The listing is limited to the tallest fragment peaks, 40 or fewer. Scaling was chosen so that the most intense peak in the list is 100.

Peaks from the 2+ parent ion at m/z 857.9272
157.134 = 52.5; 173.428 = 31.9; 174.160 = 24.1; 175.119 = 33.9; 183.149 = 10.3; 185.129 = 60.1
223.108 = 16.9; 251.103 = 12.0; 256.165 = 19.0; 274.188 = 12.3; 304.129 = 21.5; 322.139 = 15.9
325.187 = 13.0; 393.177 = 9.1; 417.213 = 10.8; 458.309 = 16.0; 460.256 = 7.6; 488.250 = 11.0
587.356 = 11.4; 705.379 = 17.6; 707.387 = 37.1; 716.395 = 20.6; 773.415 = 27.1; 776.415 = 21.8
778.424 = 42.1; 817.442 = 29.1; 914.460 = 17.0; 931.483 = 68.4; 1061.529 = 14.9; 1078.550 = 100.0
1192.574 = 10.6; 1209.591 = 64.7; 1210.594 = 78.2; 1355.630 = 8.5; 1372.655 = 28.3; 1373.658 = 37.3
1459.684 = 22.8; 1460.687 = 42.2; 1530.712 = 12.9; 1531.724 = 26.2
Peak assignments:
1078.550	y9
1210.594	y10+i
931.483	y8
1209.591	y10
185.129	b2
157.134	a2
1373.658	y11+i
175.119	y1
817.442	y7
1372.655	y11
1459.684	y12
304.129	ASY-H2O internal
716.395	y6
256.165	b3
914.460	y8-NH3
223.108	SY-CO internal
458.309	y4
322.139	ASY internal
1061.529	y9-NH3
325.187	b4-H2O
1530.712	y13
274.188	y2
251.103	SY internal
587.356	y5
488.250	b5-H2O
1192.574	y10-NH3
1355.630	y11-NH3
Proposed peptide: ALASYMFNTEEALVR
How sure: 99%
PTMs: none; Precursor error: +0.1 ppm; Backbone bonds with an ion: 12 of 14

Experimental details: Digestion protease: trypsin. Acquisition details: instrument Orbitrap Fusion, fragmentation HCD.